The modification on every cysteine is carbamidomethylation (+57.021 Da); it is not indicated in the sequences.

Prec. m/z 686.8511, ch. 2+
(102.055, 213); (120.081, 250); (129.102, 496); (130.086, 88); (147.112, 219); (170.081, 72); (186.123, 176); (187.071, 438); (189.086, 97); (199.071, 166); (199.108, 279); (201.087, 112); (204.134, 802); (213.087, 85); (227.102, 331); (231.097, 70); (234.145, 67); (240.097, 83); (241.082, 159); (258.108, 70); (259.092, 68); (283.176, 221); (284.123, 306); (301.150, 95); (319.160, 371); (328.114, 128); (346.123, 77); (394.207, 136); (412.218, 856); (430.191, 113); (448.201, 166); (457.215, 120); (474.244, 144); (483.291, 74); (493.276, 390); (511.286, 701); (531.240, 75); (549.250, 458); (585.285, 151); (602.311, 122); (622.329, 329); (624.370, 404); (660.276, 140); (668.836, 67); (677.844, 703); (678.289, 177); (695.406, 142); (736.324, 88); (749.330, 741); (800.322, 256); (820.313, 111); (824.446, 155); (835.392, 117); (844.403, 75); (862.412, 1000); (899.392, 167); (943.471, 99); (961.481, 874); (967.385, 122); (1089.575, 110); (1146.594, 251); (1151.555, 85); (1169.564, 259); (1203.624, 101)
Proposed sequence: DALGSLSPALEDGK 0.80; else another sequence or form 0.20
Precursor neutral mass: 1371.688 Da
Annotated peaks: 147.112 [y1]; 204.134 [y2]; 319.160 [y3]; 448.201 [y4]; 187.071 [b2]; 1169.564 [b12]; 129.102 [y1-H2O]; 130.086 [y1-NH3]; 186.123 [y2-H2O]; 301.150 [y3-H2O]; 430.191 [y4-H2O]; 1151.555 [b12-H2O]; 677.844 [precursor-H2O^2]; 102.055 [immonium E]

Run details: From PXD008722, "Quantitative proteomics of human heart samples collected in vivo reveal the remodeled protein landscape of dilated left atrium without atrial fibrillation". Sampled organism(s): Homo sapiens. Sample conditions: material: right atrium biopsy; clinical group: mitral valve regurgitation; fraction: 4. The peptides result from digestion with trypsin. Instrument: Q Exactive (fragmentation by HCD).